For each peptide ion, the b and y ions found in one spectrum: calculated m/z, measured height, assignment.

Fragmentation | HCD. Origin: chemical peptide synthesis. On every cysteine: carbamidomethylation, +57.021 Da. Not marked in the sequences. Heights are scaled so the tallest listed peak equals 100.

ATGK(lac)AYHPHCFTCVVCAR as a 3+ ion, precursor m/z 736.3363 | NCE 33
[173.092, 62] "b2";[175.119, 100] "y1";[430.230, 30] "b4";[801.389, 31] "b7"

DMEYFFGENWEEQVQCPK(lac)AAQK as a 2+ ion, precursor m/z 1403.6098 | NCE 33
[147.113, 8] "y1";[247.075, 36] "b2";[346.208, 16] "y3";[376.117, 65] "b3";[417.246, 41] "y4";[539.181, 21] "b4";[686.249, 14] "b5";[714.414, 100] "y6"

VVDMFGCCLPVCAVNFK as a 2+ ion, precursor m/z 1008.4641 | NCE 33
[147.113, 16] "y1";[199.144, 17] "b2";[294.181, 12] "y2";[314.171, 100] "b3";[408.224, 33] "y3";[445.212, 7] "b4";[507.293, 15] "y4";[578.330, 15] "y5"
[738.360, 31] "y6";[837.429, 4] "y7";[934.482, 93] "y8";[1047.566, 15] "y9";[1082.447, 2] "b9";[1207.596, 13] "y10";[1278.568, 2] "b11";[1367.627, 10] "y11"
[1424.648, 27] "y12";[1571.717, 11] "y13"